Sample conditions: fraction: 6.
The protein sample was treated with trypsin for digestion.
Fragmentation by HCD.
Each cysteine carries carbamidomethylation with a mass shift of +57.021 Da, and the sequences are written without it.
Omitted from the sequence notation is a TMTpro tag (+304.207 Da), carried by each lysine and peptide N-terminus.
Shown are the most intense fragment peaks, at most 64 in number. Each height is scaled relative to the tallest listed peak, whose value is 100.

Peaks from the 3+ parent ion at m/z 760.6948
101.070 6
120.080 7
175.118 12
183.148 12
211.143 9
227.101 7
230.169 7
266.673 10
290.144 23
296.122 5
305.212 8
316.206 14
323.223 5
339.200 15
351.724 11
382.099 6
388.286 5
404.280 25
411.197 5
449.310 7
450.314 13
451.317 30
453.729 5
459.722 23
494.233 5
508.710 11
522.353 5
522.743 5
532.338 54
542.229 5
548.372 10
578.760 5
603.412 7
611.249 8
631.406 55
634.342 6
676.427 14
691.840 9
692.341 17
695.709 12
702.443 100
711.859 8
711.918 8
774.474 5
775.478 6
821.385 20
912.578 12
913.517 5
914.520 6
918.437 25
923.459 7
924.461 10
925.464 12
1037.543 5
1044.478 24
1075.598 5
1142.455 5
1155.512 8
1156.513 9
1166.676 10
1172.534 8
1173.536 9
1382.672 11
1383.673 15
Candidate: VQVAPLQGS(+79.97)PPLS(+79.97)HDDR (98%)
Molecular formula: C86[13C]7H153N25[15N]2O35P2; Explained intensity: 57%; Backbone bonds with an ion: 9 of 16; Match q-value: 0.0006; Precursor neutral mass: 2279.063 Da
Assigned peaks: 175.118 (y1 +R), 290.144 (y2 +D), 542.229 (y4 +HD), 508.710 (y8 2+), 404.280 (b1 +V), 532.338 (b2 +Q), 631.406 (b3 +V), 702.443 (b4 +A), 912.578 (b6 +PL), 611.249 (y5-H3PO4), 821.385 (y7-H3PO4), 411.197 (y7-H3PO4 2+), 918.437 (y8-H3PO4), 459.722 (y8-H3PO4 2+), 1142.455 (y10-H3PO4), 1166.676 (b9-H3PO4), 1044.478 (b16-H2O 2+), 603.412 (a3), 183.148 (internal PL-CO), 211.143 (internal PL), 339.200 (internal PLQ), 101.070 (immonium Q), 305.212 (whole tag)